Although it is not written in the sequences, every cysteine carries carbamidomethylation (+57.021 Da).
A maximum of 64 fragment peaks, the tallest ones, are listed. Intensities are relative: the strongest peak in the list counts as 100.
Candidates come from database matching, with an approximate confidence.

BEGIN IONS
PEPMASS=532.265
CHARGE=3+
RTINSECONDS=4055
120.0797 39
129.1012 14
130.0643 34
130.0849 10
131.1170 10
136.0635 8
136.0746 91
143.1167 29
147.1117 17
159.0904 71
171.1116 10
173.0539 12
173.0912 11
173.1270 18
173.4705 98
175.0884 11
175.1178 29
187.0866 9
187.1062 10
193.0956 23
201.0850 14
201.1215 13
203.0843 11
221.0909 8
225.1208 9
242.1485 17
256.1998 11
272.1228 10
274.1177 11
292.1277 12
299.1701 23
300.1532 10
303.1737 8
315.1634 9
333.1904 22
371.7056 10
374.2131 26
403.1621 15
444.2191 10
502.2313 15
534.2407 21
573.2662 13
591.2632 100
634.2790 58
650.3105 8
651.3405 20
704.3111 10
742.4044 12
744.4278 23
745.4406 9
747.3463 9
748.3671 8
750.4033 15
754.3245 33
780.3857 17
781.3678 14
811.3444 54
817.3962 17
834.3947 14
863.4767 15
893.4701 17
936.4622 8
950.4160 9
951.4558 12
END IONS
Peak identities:
| m/z | ion |
|---|---|
| 175.1178 | y1+ +R |
| 303.1737 | y2+ +Q |
| 374.2131 | y3+ +A |
| 534.2407 | y4+ +C |
| 591.2632 | y5+ +G |
| 754.3245 | y6+ +Y |
| 811.3444 | y7+ +G |
| 242.1485 | b2+ +LQ |
| 299.1701 | b3+ +G |
| 225.1208 | b2-NH3+ |
| 136.0746 | imm(Y) |
| 159.0904 | imm(W) |
First choice: LQGIVSWGYGCAQR
ID confidence: confident, 99%
Chemical formula: C70H107N21O20S | Share of listed intensity explained: 36% | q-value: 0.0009 | Precursor neutral mass: 1593.773 Da | Stretches of unproven order: L1-Q2, I4-W7
Likely also present: MAAEVAADSLGDEWK, 3+, precursor 531.58. Ions: y1+ 147.1117, b2+ 203.0843, b3+ 274.1177, y2+ 333.1904, b4+ 403.1621, b5+ 502.2313, b6+ 573.2662, y5+ 634.2790, y7+ 834.3947

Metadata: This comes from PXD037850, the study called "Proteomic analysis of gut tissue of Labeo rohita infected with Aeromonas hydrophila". Sample from Labeo rohita. The sample: material: intestine tissue; treatment: vehicle (PBS injection); time: 48 hours post infection. Proteins were subjected to digestion with trypsin. Acquisition: HCD on Orbitrap Fusion.